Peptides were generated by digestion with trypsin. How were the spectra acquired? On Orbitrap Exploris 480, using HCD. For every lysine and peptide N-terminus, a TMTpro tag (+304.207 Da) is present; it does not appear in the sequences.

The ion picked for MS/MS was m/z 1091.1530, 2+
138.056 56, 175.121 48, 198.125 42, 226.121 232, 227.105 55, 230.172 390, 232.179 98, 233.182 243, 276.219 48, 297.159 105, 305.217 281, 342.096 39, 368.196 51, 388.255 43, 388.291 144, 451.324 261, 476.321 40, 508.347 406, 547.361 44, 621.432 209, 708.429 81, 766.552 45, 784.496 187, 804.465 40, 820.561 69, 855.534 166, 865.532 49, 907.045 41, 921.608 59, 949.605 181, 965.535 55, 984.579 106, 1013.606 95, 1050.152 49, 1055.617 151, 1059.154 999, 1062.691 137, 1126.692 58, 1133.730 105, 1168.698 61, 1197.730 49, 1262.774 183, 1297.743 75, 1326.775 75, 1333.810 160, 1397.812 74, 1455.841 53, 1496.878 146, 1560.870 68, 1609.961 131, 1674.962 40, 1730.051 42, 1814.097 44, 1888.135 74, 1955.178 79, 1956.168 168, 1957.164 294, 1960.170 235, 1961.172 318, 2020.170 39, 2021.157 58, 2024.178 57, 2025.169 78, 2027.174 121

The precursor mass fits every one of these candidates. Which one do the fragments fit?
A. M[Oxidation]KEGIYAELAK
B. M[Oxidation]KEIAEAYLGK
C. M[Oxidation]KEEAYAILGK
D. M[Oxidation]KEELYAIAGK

Answer B: M[Oxidation]KEIAEAYLGK. Totals of matched b and y ions: 6 for A, 17 for B, 9 for C and 7 for D.

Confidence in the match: 0.99
Labelled peaks:
451.324,y1
508.347,y2
621.432,y3
784.496,y4
855.534,y5
984.579,y6
1055.617,y7
1168.698,y8
1297.743,y9
1730.051,y10
865.532,y10++
1013.606,b3
1126.692,b4
1197.730,b5
1326.775,b6
1397.812,b7
1560.870,b8
820.561,b2-CH4SO
949.605,b3-CH4SO
1062.691,b4-CH4SO
1133.730,b5-CH4SO
1262.774,b6-CH4SO
1333.810,b7-CH4SO
1496.878,b8-CH4SO
1609.961,b9-CH4SO
1059.154,parent-CH4SO++
305.217,tag ion